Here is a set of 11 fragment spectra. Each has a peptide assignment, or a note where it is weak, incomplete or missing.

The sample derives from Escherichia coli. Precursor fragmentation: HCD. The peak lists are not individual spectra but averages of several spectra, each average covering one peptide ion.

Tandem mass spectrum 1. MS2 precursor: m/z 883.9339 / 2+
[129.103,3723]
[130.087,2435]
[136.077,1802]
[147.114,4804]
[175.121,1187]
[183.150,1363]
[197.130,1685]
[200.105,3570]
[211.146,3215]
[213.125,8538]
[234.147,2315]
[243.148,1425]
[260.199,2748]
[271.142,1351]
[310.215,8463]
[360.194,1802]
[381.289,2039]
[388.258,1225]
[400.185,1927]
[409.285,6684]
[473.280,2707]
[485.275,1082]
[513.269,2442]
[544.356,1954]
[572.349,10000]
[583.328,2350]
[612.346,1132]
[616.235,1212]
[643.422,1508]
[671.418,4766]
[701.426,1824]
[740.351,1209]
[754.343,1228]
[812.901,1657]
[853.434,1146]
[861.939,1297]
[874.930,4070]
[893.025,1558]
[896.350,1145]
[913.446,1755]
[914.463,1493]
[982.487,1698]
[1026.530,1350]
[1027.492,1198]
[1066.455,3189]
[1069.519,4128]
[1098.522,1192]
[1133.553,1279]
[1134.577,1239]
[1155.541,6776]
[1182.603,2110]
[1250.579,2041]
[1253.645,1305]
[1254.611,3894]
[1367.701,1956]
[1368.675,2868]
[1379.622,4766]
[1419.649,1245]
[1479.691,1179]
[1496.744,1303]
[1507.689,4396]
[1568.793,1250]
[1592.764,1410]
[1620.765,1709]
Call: AAGAELVGMEDLAEQIK and a sodium ion in place of a proton (+21.982 Da), position not fixed by the fragments
Match confidence: 0.99
Alternatives: -
Marked peaks: y10 (1155.541), y1 (147.114), b14 (1379.622), b15 (1507.689), parent-H2O++ (874.930), y11 (1254.611), y1-H2O (129.103), b3 (200.105), b11 (1066.455), y2 (260.199), b6 (513.269), y1-NH3 (130.087), b13 (1250.579), y12 (1367.701), b5 (400.185), y6 (701.426), b16 (1620.765), y15++ (812.901), a4 (243.148), a16 (1592.764), b4 (271.142), y13 (1496.744), y3 (388.258), y13-NH3++ (740.351), y9 (1098.522), a15 (1479.691), b7 (612.346), a6 (485.275)

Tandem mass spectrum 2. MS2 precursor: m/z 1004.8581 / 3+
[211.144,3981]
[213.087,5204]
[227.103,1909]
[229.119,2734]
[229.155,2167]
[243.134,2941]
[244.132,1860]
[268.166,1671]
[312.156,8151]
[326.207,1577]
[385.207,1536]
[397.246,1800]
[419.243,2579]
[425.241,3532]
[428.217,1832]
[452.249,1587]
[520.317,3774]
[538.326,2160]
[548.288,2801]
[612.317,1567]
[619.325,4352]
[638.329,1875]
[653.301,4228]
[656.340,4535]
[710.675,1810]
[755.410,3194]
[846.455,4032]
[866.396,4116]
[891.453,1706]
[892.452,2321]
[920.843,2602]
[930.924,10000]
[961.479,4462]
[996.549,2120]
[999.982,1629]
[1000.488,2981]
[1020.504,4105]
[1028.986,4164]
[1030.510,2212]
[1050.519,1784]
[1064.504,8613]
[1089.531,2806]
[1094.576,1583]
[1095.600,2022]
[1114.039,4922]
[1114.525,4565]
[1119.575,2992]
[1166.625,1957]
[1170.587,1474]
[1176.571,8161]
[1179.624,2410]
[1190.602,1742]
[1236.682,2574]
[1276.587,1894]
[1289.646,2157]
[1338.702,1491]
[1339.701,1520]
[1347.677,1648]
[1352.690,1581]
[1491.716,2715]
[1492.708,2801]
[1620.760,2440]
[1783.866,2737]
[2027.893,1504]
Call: AALESTLAAITESLK(mmts)EGDAVQLVGFGTFK
Match confidence: 0.90
Alternatives: -
PTMs: methylthio (MMTS) blocking on K15
Formula: C134H218N32O44S
Explained intensity: 12%
Marked peaks: y6 (656.340), y7 (755.410), y21-H2O++ (1119.575), b20-NH3++ (1000.488), y9 (996.549), y6-H2O (638.329), y4 (452.249), b4 (385.207), y13 isotope (1339.701), y13 (1338.702)

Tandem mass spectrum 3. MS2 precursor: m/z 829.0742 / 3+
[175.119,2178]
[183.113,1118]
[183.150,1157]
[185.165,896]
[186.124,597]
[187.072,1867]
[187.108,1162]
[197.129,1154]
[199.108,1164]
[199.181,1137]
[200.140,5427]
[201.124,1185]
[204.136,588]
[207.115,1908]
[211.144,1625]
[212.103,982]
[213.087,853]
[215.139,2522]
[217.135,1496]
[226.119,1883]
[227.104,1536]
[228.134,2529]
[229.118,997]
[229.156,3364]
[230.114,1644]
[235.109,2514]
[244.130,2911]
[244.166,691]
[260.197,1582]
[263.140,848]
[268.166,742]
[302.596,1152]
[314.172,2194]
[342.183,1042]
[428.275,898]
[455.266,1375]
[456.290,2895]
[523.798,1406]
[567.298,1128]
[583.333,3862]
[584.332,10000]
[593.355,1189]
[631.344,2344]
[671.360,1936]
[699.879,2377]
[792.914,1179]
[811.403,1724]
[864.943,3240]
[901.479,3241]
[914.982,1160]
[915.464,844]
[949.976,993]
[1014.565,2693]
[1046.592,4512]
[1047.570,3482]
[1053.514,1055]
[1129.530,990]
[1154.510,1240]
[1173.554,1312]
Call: AYI(diox)DYVGSWGPMVLGHNHPAIR
Match confidence: 0.99
Alternatives: -
PTMs: dioxidation on I3
Formula: C113H165N31O31S
Explained intensity: 28%
Marked peaks: y8 (901.479), y16++ (864.943), int VGS (244.130), y4 (456.290), y9 (1014.565), b2 (235.109), y13++ (699.879), y1 (175.119), y12++ (671.360), a2 (207.115), int VGS-H2O (226.119), y5 (593.355), y14++ (792.914), y19++ (1053.514)

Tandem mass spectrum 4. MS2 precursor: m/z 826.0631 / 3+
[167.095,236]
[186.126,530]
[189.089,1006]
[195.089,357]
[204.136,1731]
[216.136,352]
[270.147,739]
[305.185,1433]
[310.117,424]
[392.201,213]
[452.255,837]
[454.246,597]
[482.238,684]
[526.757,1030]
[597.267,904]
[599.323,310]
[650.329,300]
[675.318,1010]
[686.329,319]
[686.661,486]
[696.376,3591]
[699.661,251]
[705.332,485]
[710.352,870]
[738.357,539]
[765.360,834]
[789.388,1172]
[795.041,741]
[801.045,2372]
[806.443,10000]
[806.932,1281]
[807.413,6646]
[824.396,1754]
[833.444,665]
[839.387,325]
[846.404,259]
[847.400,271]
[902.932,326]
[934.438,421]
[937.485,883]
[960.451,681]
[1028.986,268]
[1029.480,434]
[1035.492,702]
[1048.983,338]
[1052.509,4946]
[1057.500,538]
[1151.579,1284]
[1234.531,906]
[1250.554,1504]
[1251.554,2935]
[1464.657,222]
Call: STVGHDLNLDVCSKC(cam)H(me)PFFTGK
Match confidence: 0.99
Alternatives: -
PTMs: carbamidomethylation on C15 and methylation on H16
Formula: C108H166N30O33S2
Explained intensity: 40%
Marked peaks: b10 (1052.509), y6 (696.376), b8 (824.396), y2 (204.136), y3 (305.185), b11 (1151.579), b10++ (526.757), b2 (189.089), b6 (597.267), b9 (937.485), b7 (710.352), y4 (452.255), b3-H2O (270.147), b10-NH3 (1035.492), b5 (482.238), a5 (454.246), y18-H2O++ (1057.500), y2-H2O (186.126), int GHD (310.117), y5 (599.323), int PFF (392.201)

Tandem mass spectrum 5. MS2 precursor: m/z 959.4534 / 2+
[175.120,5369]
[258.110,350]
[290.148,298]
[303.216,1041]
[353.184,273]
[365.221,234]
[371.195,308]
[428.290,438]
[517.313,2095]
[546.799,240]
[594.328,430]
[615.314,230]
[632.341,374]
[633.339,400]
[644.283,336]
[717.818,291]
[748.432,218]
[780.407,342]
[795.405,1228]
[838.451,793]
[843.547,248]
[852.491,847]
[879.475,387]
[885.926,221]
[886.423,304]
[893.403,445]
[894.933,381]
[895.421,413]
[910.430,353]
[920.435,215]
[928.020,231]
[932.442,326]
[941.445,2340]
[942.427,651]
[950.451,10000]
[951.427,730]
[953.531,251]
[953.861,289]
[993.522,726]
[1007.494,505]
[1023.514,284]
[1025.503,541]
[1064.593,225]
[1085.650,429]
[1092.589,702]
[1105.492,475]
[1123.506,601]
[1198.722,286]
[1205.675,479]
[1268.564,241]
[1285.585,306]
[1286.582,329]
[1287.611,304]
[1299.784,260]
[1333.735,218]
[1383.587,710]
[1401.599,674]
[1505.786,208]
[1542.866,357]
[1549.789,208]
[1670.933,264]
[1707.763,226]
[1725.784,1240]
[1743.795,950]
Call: EQIIFPEIDYDKVDR plus a potassium ion in place of a proton (+37.956 Da), site not determined
Match confidence: 0.99
Alternatives: -
Marked peaks: parent-H2O++ (950.451), y1 (175.120), y4 (517.313), b14-H2O (1725.784), y6 (795.405), b14 (1743.795), b11-H2O (1383.587), b11 (1401.599), b9 (1123.506), b9-H2O (1105.492), y7-NH3 (893.403), y14++ isotope (895.421), y14++ (894.933), y5 (632.341), y7 (910.430), b2 (258.110), y10++ (644.283), b10 (1286.582), b3 (371.195), y14-NH3++ (886.423), y2 (290.148), y11++ (717.818), y8 (1023.514), b3-H2O (353.184), b10-H2O (1268.564), y5-NH3 (615.314), y14-H2O++ (885.926)

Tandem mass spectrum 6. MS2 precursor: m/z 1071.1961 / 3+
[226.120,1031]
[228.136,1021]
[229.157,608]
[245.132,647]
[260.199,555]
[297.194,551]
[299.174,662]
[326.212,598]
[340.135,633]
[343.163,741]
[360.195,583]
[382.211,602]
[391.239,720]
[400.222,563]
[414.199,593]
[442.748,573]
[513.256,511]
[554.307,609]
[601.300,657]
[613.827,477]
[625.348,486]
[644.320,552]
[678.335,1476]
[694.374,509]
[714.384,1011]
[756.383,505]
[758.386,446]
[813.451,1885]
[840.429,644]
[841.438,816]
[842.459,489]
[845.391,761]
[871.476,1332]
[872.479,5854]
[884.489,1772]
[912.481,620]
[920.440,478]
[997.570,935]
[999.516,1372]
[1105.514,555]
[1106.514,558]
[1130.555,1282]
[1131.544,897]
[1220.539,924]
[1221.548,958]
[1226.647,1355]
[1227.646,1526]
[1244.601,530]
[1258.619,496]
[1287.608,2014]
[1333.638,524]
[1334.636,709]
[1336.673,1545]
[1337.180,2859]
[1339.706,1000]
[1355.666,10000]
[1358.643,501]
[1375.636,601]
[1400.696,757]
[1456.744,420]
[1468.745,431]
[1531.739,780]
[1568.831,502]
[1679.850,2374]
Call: IAATM(ox)DNAQK(me3)GEIMPNIPQMSAFWYAVR
Match confidence: 0.50
Alternatives: IAATMDNAQK(me3)GEIM(ox)PNIPQMSAFWYAVR (0.40)
Marked peaks (first sequence): y11 (1355.666), y14 (1679.850), y11++ (678.335), y8 (999.516), y9 (1130.555), y9 isotope (1131.544), y6 (841.438), y14++ (840.429), y7 (912.481), y5 (694.374), y10 (1258.619), y12 (1468.745)

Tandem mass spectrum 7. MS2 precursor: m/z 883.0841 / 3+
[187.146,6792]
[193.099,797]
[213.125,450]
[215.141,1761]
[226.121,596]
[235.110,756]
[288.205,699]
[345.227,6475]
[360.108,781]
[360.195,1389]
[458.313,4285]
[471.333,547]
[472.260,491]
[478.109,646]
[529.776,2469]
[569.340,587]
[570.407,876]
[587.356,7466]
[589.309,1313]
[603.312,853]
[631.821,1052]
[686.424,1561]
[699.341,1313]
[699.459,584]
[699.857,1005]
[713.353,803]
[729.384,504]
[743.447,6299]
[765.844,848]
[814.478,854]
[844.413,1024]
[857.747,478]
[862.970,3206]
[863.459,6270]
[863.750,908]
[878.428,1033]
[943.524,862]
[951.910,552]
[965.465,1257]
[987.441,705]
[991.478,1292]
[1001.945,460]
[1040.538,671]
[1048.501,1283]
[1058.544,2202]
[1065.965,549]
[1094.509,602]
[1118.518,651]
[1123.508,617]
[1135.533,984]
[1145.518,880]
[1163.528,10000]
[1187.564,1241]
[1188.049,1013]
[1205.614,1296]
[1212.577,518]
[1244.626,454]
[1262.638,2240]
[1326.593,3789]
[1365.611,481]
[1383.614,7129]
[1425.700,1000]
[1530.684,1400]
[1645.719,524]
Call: TLKKVEDEDFGYC(cam)ESCGVEIGIR
Match confidence: 0.99
Alternatives: -
PTMs: carbamidomethylation on C13
Formula: C113H179N29O40S2
Explained intensity: 47%
Marked peaks: y5 (587.356), a2 (187.146), y3 (345.227), y7 (743.447), y4 (458.313), b9++ (529.776), b11 (1262.638), b9 (1058.544), b2 (215.141), y6 (686.424), b10 (1205.614), b11++ (631.821), b12 (1425.700), b5 (570.407), b8 (943.524), b7 (814.478), b10++ (603.312), b12++ (713.353), int DED (360.108), y2 (288.205), b9-H2O (1040.538), y5-H2O (569.340), b4 (471.333), b8++ (472.260), b11-H2O (1244.626)

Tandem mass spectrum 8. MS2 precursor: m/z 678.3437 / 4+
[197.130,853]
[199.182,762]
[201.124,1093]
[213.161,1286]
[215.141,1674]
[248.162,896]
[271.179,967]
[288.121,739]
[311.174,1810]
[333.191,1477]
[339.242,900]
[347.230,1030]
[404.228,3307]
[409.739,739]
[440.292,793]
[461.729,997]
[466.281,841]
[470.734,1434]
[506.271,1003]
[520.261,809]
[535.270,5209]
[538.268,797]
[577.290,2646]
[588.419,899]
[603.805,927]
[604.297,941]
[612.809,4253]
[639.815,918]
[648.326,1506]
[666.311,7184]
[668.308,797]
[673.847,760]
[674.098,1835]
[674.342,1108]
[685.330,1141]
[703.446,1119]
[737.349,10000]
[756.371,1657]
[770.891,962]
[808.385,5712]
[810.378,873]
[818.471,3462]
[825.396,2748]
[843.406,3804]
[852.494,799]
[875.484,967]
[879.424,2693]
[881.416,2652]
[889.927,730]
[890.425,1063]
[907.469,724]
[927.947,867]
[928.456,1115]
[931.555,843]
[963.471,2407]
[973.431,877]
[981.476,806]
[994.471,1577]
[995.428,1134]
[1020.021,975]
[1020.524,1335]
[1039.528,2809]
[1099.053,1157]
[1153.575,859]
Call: KVLE(co2)SAIANAEHNDGADIDDLKVTK
Match confidence: 0.90
Alternatives: -
PTMs: carboxylation on E4
Formula: C114H188N32O44
Explained intensity: 27%
Marked peaks: y7 (818.471), b17-H2O++ (881.416), b11-NH3++ (577.290), y18++ (963.471), parent-NH3++++ (674.098), y19++ isotope (1020.524), y21++ (1099.053), y6 (703.446), y17++ isotope (928.456), parent-NH3++++ isotope (674.342), b17++ (890.425), y3 (347.230), y19++ (1020.021), y14++ (770.891), y5 (588.419), y2 (248.162), y17++ (927.947), b11-NH3 (1153.575), y8 (931.555), y8++ (466.281), parent-H2O++++ (673.847), y7++ (409.739)

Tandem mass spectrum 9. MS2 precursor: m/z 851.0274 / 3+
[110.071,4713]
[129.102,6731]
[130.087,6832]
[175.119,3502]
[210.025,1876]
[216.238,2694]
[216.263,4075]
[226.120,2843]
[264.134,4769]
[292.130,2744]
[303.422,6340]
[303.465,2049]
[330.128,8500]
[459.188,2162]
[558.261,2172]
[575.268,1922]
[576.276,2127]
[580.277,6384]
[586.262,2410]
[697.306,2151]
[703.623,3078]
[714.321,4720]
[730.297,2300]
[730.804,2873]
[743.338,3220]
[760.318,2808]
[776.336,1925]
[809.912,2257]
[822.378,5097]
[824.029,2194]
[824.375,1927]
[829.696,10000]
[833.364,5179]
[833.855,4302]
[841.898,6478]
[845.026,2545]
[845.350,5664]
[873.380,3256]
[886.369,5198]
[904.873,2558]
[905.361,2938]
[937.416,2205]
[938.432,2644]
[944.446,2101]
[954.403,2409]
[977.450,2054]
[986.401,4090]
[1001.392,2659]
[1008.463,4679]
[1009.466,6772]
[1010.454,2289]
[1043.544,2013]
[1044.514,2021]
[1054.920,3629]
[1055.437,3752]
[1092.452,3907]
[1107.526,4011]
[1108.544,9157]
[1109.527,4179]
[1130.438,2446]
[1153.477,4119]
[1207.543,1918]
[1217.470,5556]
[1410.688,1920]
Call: (cm)-VDGLHYFSDNKSEDGDQTYM(ox)R
Match confidence: 0.99
Alternatives: -
PTMs: carboxymethylation on the N-terminus and oxidation on M20
Formula: C107H155N29O42S
Explained intensity: 54%
Marked peaks: parent-CH4SO+++ (829.696), b3 (330.128), a1 (130.087), b5 (580.277), parent-NH3+++ (845.350), y10 (1217.470), y7 (886.369), b14++ (833.364), y7-CH4SO (822.378), y5 (714.321), H immonium (110.071), b14++ isotope (833.855), y10-CH4SO (1153.477), y16++ (986.401), b9 (1092.452), y17++ isotope (1055.437), y17++ (1054.920), y1 (175.119), b6 (743.338), y15++ isotope (905.361), y12++ isotope (730.804), y19+++ (760.318), y8 (1001.392), y15++ (904.873), parent-H2O+++ (845.026), y9 (1130.438), y4 (586.262), y16-CH4SO++ (954.403), y12++ (730.297), y5-NH3 (697.306), b8 (977.450)

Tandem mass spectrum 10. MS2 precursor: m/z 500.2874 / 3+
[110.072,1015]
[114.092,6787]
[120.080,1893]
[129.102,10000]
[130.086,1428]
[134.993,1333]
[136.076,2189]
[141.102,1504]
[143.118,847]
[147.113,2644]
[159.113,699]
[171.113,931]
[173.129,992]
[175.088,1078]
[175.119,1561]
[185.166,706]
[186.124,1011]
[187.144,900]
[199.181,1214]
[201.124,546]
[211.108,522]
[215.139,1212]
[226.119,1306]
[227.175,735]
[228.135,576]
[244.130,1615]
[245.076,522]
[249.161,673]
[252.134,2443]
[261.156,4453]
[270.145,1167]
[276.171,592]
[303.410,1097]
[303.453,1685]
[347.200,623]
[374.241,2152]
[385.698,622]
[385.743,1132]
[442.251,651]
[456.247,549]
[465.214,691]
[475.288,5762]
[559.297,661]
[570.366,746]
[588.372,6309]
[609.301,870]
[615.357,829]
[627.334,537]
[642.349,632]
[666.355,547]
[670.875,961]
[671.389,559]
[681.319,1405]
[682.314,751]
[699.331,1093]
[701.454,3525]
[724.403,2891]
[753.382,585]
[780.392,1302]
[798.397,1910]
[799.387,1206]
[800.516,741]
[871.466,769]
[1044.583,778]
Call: (ac)-VQGKDEVILTLNK
Match confidence: 0.90
Alternatives: VQGK(ac)DEVILTLNK (0.05)
PTMs: acetylation on the N-terminus
Formula: C66H115N17O22
Explained intensity: 67%
Marked peaks (first sequence): y1-H2O (129.102), a1 (114.092), y5 (588.372), y4 (475.288), y2 (261.156), y6 (701.454), y1 (147.113), b2-H2O (252.134), y3 (374.241), b7 (798.397), y2-NH3 (244.130), y1-NH3 (130.086), b6-H2O (681.319), b7-H2O (780.392), int IL-CO (199.181), int LT (215.139), b7 isotope (799.387), b2 (270.145), b6 (699.331), int GK (186.124), y12-NH3++ (670.875), int LT-CO (187.144), y11++ (615.357), y9 (1044.583), b6-NH3 (682.314), y5-H2O (570.366), y7 (800.516), int IL (227.175), b4++ (228.135), b8++ (456.247), int DE (245.076)

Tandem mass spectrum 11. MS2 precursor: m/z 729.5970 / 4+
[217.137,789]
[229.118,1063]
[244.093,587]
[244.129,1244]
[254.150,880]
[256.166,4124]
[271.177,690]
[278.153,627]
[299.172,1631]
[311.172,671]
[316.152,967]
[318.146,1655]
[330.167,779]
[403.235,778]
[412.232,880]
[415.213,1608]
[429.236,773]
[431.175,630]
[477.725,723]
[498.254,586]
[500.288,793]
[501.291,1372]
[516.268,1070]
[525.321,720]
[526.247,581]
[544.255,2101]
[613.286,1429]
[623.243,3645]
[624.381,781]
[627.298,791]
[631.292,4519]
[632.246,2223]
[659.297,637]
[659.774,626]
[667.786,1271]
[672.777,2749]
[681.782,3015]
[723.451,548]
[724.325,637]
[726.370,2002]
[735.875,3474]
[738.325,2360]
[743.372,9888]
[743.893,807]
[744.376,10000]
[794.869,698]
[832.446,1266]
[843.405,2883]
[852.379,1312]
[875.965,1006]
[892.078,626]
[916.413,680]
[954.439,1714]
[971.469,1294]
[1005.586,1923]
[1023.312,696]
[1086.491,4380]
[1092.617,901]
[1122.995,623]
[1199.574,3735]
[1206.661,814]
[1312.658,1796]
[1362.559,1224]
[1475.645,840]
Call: ANLPGYLGNC(diox)HSSGTVILDQLGEEHMK
Match confidence: 0.90
Alternatives: -
PTMs: dioxidation on C10
Formula: C123H195N35O43S2
Explained intensity: 24%
Marked peaks: y9 (1086.491), y10 (1199.574), y7 (843.405), y4 (544.255), y11 (1312.658), y8-NH3 (954.439), int PGY (318.146), b3 (299.172), y3 (415.213), y8 (971.469), y8-NH3++ (477.725), a3 (271.177), y2 (278.153), y4-H2O (526.247)